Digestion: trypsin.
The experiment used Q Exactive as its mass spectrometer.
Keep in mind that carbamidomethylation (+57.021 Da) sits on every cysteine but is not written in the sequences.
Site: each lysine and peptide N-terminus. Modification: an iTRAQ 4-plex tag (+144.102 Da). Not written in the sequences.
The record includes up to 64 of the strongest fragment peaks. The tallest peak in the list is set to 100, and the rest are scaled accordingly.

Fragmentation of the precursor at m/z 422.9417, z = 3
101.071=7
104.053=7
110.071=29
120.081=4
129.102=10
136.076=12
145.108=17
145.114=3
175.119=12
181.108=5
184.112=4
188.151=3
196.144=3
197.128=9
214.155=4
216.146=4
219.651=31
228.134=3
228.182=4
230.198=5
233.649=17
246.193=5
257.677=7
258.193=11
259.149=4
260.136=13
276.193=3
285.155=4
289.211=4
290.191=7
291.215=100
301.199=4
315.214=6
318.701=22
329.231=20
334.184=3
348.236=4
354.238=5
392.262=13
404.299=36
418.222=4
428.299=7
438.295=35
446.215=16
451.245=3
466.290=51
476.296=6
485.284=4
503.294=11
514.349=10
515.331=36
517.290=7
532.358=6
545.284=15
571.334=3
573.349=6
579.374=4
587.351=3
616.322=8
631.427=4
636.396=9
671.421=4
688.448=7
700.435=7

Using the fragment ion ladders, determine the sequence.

The neutral mass of the precursor (m/z 422.9417, 3+) is 1265.803 Da.

The y series is read from the C-terminus and starts from water plus a proton (19.018):
y1 291.215: +272.197 = K(+144.10)
y2 404.299: +113.084 = L/I
y3 532.358: +128.059 = Q
y4 631.427: +99.069 = V
y5 688.448: +57.021 = G
Remainder from the last y ion to MH+: 578.36 = a gap, left open

b series (read from the N-terminus; start 1.007, a proton):
b1 258.193: +257.186 = L/I with the terminal +144.10
b2 329.231: +71.038 = A
b3 466.290: +137.059 = H
b4 579.374: +113.084 = L/I
b5 636.396: +57.022 = G

The match is LAHLGVQIK (calculated mass 1265.806 Da). Caveat: nothing in these steps tells L from I.

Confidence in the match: 0.99
Identified fragments:
  291.215 y1
  466.290 b3
  515.331 y3-NH3
  404.299 y2
  438.295 a3
  110.071 immonium H
  318.701 b5++
  329.231 b2
  145.108 cleaved tag
  233.649 b3++
  258.193 b1
  514.349 y3-H2O
  636.396 b5
  688.448 y5
  101.071 immonium Q
  290.191 b4++
  532.358 y3
  230.198 a1
  285.155 int. GVQ
  631.427 y4
  671.421 y5-NH3
  579.374 b4
  228.134 int. VQ